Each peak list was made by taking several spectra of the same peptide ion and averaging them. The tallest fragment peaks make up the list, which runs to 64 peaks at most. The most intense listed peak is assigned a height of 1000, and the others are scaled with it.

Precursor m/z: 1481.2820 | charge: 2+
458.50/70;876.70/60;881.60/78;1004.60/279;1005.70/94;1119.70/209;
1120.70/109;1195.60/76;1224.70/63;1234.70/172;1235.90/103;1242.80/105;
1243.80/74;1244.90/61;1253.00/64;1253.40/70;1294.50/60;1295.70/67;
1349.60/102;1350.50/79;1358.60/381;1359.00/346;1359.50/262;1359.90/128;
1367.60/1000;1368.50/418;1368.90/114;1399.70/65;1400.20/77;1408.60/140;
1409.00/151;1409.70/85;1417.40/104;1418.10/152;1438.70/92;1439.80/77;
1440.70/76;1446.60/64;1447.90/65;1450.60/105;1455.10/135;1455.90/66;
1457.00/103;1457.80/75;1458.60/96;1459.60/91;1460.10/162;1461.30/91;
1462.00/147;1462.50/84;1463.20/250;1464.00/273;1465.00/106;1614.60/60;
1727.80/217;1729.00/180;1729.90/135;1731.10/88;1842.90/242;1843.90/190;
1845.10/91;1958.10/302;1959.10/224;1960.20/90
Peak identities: 458.50 -> y4, 876.70 -> y8, 1004.60 -> y9, 1119.70 -> y10, 1234.70 -> y11, 1349.60 -> y12, 1367.60 -> y25(2+), 881.60 -> b8, 1242.80 -> b11, 1438.70 -> b13, 1727.80 -> b16, 1842.90 -> b17, 1958.10 -> b18, 1359.00 -> b25(2+), 1224.70 -> b11-H2O, 1005.70 -> y9 13C, 1120.70 -> y10 13C, 1243.80 -> b11 13C, 1350.50 -> y12 13C, 1439.80 -> b13 13C, 1729.00 -> b16 13C, 1843.90 -> b17 13C, 1959.10 -> b18 13C
ID: IDGNLVIRPYTPVSSDDDKGFVDLVVK, probability 99%
Mods: none; Chemical formula: C133H213N33O43; Theoretical neutral mass: 2960.5495 Da; Share of listed intensity explained: 46%; Bond coverage: 11 of 26; Protein: NADH-cytochrome b5 reductase 3 (Cyb5r3, P20070); Position in protein: 85-111; Protein's organism: Rattus norvegicus

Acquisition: Organism(s): Rattus norvegicus. Precursor fragmentation: CID. Expect fragment mass errors of up to 0.5 m/z.